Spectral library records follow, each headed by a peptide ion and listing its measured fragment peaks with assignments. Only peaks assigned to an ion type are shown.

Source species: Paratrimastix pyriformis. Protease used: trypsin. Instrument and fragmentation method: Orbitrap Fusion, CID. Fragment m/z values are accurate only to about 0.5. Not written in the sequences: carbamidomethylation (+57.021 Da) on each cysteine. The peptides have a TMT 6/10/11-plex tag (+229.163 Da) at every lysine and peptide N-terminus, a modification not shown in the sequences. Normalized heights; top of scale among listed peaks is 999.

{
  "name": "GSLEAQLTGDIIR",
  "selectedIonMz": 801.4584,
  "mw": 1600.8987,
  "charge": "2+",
  "peakList": [[401.29, 999, "y3"], [792.81, 809, "parent-18^2"], [1201.74, 717, "b10"], [616.26, 550, "b4"], [402.28, 323, "y3 isotope"], [986.50, 309, "y9"], [815.34, 305, "b6"], [928.70, 293, "b7"], [687.32, 258, "b5"], [1115.68, 222, "y10"], [816.34, 197, "b6 isotope"], [516.08, 192, "y4"]]
}
Confidence: very high

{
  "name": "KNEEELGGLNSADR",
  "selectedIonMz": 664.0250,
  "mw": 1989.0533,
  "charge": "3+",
  "peakList": [[908.65, 999, "b13^2"], [544.74, 620, "b5^2"], [601.39, 365, "b6^2"], [789.30, 289, "y8"], [480.29, 265, "b4^2"], [415.69, 243, "b3^2"], [629.93, 242, "b7^2"], [772.03, 220, "b10^2"], [714.83, 184, "b9^2"], [902.39, 183, "y9"], [899.86, 157, "b13-18^2 or b13-17^2"], [587.43, 115, "b1"], [1031.59, 95, "y10"], [732.40, 83, "y7"], [842.03, 78, "b12-18^2"], [351.38, 72, "b2^2"], [790.42, 62, "y8 isotope"], [1160.58, 61, "y11"], [850.83, 56, "b12^2"], [675.25, 36, "y6"]]
}
Confidence: very high